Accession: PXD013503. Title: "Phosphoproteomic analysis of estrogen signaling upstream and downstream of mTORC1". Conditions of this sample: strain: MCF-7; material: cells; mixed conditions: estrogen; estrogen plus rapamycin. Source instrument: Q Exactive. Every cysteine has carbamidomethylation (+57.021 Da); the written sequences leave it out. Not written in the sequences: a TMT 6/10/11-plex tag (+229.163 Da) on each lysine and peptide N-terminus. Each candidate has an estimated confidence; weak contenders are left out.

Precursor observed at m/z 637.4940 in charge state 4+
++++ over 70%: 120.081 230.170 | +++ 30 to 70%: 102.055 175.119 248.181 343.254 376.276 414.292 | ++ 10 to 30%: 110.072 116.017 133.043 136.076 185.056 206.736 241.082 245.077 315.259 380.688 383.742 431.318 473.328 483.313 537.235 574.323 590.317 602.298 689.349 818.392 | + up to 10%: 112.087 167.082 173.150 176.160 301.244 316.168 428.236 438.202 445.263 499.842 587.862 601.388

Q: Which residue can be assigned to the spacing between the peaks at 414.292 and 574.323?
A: Here the gap is 160.031, a match for cysteine (C) with carbamidomethylation with its residue mass of 160.031.

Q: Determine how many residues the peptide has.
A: 19 residues long.

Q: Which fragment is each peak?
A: {"102.055": "imm. E", "112.087": "imm. R-NH3", "120.081": "imm. F", "133.043": "imm. C(cam)", "175.119": "y1", "230.170": "tag ion", "245.077": "int DE", "315.259": "a1", "316.168": "y6++", "343.254": "b1", "380.688": "y7++", "414.292": "b2", "428.236": "y4-NH3", "438.202": "y8++", "445.263": "y4", "537.235": "y10-H3PO4++", "574.323": "b3", "689.349": "b4", "818.392": "b5"}

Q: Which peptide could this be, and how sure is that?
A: IACDEEFS[Phospho]DS[Phospho]EDEGEGGRR, probability 0.99

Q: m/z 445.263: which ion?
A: The annotation at m/z 445.263 is y4, which stands for the last 4 residues (GGRR), charge 1+.

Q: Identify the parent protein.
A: Histone deacetylase 2 (HDAC2, Q92769), residues 415 to 433.

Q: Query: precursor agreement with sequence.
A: Calculation gives m/z 637.4950, hence an error of -1.6 ppm.